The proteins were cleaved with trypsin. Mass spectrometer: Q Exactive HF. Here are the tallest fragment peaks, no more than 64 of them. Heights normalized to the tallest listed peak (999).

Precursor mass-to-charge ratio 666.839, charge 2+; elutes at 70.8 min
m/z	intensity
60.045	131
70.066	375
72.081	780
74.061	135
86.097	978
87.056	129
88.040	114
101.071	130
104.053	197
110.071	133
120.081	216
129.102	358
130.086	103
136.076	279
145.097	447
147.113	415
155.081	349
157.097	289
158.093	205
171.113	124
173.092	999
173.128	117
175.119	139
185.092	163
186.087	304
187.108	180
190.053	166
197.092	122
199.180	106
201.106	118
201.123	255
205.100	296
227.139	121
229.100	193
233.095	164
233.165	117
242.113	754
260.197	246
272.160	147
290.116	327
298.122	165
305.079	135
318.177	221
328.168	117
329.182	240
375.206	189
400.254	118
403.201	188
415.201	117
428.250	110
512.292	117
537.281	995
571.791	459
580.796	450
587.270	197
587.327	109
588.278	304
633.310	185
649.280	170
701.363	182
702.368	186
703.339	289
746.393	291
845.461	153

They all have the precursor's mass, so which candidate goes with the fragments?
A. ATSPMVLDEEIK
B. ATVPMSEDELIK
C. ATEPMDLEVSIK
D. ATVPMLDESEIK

Option A, ATSPMVLDEEIK.

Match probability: 99%
Fragment annotation: 147.11 = y1; 260.20 = y2; 633.31 = y5; 746.39 = y6; 845.46 = y7; 537.28 = y9^2+; 580.80 = y10^2+; 173.09 = b2; 129.10 = y1-H2O; 130.09 = y1-NH3; 571.79 = y10-H2O^2+; 155.08 = b2-H2O; 242.11 = b3-H2O; 145.10 = a2; 157.10 = int. SP-CO; 185.09 = int. SP; 201.11 = int. PM-CO; 229.10 = int. PM; 328.17 = int. PMV; 415.20 = int. SPMV; 60.05 = immonium S; 70.07 = immonium P; 72.08 = immonium V; 74.06 = immonium T; 86.10 = immonium L/I; 88.04 = immonium D; 104.05 = immonium M